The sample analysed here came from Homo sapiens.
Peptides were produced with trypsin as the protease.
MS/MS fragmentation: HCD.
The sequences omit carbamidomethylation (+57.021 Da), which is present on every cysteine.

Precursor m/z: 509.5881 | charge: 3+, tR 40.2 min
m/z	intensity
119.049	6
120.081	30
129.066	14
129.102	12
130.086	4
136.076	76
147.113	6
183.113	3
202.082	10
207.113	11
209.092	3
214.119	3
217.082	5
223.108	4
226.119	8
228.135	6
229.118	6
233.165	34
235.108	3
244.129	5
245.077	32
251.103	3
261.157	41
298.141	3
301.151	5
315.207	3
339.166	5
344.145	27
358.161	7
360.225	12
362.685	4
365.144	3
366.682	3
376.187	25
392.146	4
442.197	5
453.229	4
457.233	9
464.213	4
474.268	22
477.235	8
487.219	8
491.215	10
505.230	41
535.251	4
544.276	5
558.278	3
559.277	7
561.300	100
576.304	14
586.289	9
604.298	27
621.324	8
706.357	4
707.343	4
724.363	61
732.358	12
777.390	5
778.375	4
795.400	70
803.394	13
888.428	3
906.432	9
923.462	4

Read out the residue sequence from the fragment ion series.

From precursor m/z 509.5881 and charge 3+, the neutral mass comes to 1525.742 Da.

y ladder, starting at 19.018 for water plus a proton, read from the C-terminus:
y1 147.113: +128.095 = K
y3 360.225: +213.112 = a gap consistent with G + R, or N + V
y4 474.268: +114.043 = N
y5 561.300: +87.032 = S
y6 724.363: +163.063 = Y
y7 795.400: +71.037 = A
y8 923.462: +128.062 = Q
Whole peptide (MH+) minus the last y ion: 603.29 = residues not identified by this step

b-ion ladder, read starting at the N-terminus, from a single proton (1.007):
b2 261.157: +260.150 = a gap consistent with F + L/I
b3 376.187: +115.030 = D
b4 505.230: +129.043 = E
b5 604.298: +99.068 = V
b6 732.358: +128.060 = Q
b7 803.394: +71.036 = A

Result: <260.150>DEVQAYSN<213.112>K, incomplete where a mass is shown.

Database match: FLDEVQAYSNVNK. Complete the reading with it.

Gap 260.150 -> FL (260.152)
Gap 213.112 -> VN (213.111)
Calculated mass 1525.741 Da; observed 1525.742 Da.

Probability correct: 0.99
Matched peaks: 120.081 (immonium F), 129.102 (y1-H2O), 130.086 (y1-NH3), 136.076 (immonium Y), 147.113 (y1), 202.082 (int(SN)), 207.113 (int(AY-CO)), 214.119 (int(NV)), 217.082 (int(DE-CO)), 223.108 (int(YS-CO)), 228.135 (int(VQ)), 229.118 (int(LD)), 233.165 (a2), 235.108 (int(AY)), 244.129 (y2-NH3), 245.077 (int(DE)), 251.103 (int(YS)), 261.157 (b2), 301.151 (int(SNV)), 344.145 (int(DEV)), 358.161 (int(LDE)), 360.225 (y3), 362.685 (y6^2), 365.144 (int(YSN)), 376.187 (b3), 453.229 (y8-H2O^2), 457.233 (int(LDEV)), 464.213 (int(YSNV)), 474.268 (y4), 477.235 (a4), 487.219 (b4-H2O), 505.230 (b4), 544.276 (y5-NH3), 561.300 (y5), 576.304 (a5), 586.289 (b5-H2O), 604.298 (b5), 706.357 (y6-H2O), 707.343 (y6-NH3), 724.363 (y6), 732.358 (b6), 777.390 (y7-H2O), 778.375 (y7-NH3), 795.400 (y7), 803.394 (b7), 906.432 (y8-NH3), 923.462 (y8)